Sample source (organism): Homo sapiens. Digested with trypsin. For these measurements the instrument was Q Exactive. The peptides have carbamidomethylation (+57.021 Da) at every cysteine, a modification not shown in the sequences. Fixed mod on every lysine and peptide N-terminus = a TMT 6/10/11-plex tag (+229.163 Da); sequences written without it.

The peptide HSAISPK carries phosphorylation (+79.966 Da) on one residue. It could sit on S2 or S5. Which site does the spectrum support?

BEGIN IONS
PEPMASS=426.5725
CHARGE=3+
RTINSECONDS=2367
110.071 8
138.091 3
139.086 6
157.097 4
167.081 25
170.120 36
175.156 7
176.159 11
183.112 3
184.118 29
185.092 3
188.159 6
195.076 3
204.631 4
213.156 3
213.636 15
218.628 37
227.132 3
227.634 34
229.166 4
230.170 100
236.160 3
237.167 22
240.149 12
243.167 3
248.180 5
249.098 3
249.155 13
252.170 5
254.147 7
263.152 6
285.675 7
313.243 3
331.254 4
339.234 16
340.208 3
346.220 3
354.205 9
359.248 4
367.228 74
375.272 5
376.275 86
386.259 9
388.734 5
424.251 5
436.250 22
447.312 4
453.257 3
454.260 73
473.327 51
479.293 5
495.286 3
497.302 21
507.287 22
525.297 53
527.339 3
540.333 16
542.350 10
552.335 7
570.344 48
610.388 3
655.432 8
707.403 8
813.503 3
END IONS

Modification at S5 explains b2++ at 227.634, b2+ at 454.260 and b3+ at 525.297; modification at S2 does not. The site is S5, and the peptide is written HSAIS[Phospho]PK.

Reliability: 99%
Peak assignments:
mz,ion
110.07,immonium H
184.12,b1++
218.63,b2-H2O++
227.63,b2++
230.17,whole tag
237.17,y2++
254.15,b3-H2O++
263.15,b3++
339.23,a1+
354.21,b5-H3PO4++
359.25,y1-NH3+
367.23,b1+
376.28,y1+
436.25,b2-H2O+
454.26,b2+
473.33,y2+
497.30,a3+
507.29,b3-H2O+
525.30,b3+
542.35,y3-H3PO4+
655.43,y4-H3PO4+
707.40,b5-H3PO4+
813.50,y6-H3PO4+